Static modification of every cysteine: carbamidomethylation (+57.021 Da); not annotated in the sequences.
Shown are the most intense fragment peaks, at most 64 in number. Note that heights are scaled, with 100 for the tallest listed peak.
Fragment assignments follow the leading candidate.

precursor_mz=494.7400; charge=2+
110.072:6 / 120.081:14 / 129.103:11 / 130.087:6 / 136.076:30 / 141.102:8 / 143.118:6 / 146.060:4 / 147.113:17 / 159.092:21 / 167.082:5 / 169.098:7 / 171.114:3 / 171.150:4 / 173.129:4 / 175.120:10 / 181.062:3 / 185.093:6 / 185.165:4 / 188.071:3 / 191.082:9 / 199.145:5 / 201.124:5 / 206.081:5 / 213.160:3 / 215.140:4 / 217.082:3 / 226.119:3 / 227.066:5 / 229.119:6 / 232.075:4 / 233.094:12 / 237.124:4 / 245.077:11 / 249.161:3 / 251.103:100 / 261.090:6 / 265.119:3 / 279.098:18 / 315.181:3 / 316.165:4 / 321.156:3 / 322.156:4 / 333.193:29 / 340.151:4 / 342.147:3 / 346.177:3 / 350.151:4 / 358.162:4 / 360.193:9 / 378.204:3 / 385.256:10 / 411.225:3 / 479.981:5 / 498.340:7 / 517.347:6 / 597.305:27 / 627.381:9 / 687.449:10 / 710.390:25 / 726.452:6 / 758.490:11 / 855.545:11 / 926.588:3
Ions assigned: y1 147.113, y2 333.193, y4 597.305, y5 710.390, b2 279.098, y1-18 129.103, y1-17 130.087, y2-18 315.181, y2-17 316.165, b2-18 261.090, a2 251.103, int(IT) 215.140, int(TY-28) 237.124, int(TY) 265.119, int(YW-28) 322.156, int(YW) 350.151, int(YIT-18) 360.193, int(YIT) 378.204, Y immonium 136.076, W immonium 159.092
Best hit: DYITYWK
Assignment confidence: fairly high
Could also be: none in contention
Precursor mass error: -4.8 ppm | Cleavages seen: 4 of 6 | Protein's organism: Homo sapiens | Observed mass: 987.465 Da

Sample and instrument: organism=Homo sapiens. Sample details: strain: HEK293T; material: cells; method: Q Exactive, data-dependent MS/MS. Peptides were produced with trypsin as the protease. Method used for fragmentation: HCD.